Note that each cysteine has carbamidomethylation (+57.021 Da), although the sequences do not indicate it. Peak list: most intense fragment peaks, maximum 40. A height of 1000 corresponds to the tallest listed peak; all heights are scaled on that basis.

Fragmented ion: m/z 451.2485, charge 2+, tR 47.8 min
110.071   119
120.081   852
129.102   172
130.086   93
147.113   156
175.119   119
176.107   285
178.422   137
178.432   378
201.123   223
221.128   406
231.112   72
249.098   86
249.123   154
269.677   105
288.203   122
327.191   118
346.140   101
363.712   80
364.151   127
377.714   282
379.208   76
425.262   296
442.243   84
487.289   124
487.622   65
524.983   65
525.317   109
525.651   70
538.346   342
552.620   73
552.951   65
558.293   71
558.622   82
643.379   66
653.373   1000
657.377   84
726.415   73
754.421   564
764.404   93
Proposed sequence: FTDLHLR
Conf.: 99%
Alternatives: nothing close
Modified residues: none | Formula: C41H64N12O11 | Monoisotopic mass: 900.4818 Da | Mass error: +0.8 ppm | Intensity explained: 64% | Bond coverage: 6 of 6 | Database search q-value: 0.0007 | Protein: Apolipoprotein B-100 (APOB, P04114) | Residues the ladder does not order: none
Labelled peaks: 175.119 y1+ | 288.203 y2+ | 425.262 y3+ | 538.346 y4+ | 269.677 y4++ | 653.373 y5+ | 327.191 y5++ | 754.421 y6+ | 377.714 y6++ | 249.123 b2+ | 364.151 b3+ | 231.112 b2-H2O+ | 346.140 b3-H2O+ | 221.128 a2+ | 442.243 p-H2O++ | 110.071 imm. H | 120.081 imm. F

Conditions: The sample derives from Homo sapiens. Sample details: material: synovial fluid, immunoprecipitated; clinical group: rheumatoid arthritis. Digested with trypsin. Which instrument and fragmentation? Orbitrap Fusion Lumos and HCD.